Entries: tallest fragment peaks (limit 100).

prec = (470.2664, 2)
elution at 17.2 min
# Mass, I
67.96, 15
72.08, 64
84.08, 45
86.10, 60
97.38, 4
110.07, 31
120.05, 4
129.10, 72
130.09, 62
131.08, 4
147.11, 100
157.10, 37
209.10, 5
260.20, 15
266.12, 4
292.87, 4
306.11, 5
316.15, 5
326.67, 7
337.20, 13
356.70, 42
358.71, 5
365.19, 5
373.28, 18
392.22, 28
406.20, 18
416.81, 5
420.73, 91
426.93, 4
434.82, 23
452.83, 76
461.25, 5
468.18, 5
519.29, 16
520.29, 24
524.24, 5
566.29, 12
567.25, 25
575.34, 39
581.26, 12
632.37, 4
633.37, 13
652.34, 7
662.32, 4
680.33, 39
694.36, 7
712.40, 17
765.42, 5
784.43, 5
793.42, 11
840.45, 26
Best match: VGAHSDLLK - very strong
PTMs: none | Chemical formula: C41H70N12O13 | Theoretical neutral mass: 938.5185 Da | Error: -0.3 ppm | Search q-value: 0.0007 | Measured neutral mass: 938.518 Da | Peptide ends: one end was not made by the enzyme | Order not shown by the fragments: S5-D6
Interpreted peaks: 147.11 -> y1 +K, 260.20 -> y2 +L, 373.28 -> y3 +L, 575.34 -> y5 +SD, 712.40 -> y6 +H, 356.70 -> y6++, 392.22 -> y7++ +A, 840.45 -> y8 +G, 420.73 -> y8++, 157.10 -> b2 +VG, 365.19 -> b4 +AH, 567.25 -> b6 +SD, 680.33 -> b7 +L, 793.42 -> b8 +L, 130.09 -> y1-NH3, 765.42 -> y7-H2O, 662.32 -> b7-H2O, 129.10 -> a2, 337.20 -> a4, 652.34 -> a7, 461.25 -> precursor-H2O++, 209.10 -> internal AH, 316.15 -> internal SDL, 72.08 -> imm. V, 84.08 -> imm. K-NH3, 86.10 -> imm. L/I, 110.07 -> imm. H

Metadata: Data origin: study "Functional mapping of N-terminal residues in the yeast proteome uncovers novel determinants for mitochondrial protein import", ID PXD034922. Sample from Saccharomyces cerevisiae. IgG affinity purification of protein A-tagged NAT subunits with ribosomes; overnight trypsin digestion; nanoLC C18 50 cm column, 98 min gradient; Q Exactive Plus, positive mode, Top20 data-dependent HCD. Experimental condition: strain: BY4741; material: cells; genotype: MAK3-protein A tagged; treatment: bait Mak3p (NatC); extract: IgG affinity purification of translating ribosomes (sel-TRAP). Protease for the digest: trypsin. Fragmentation method: HCD.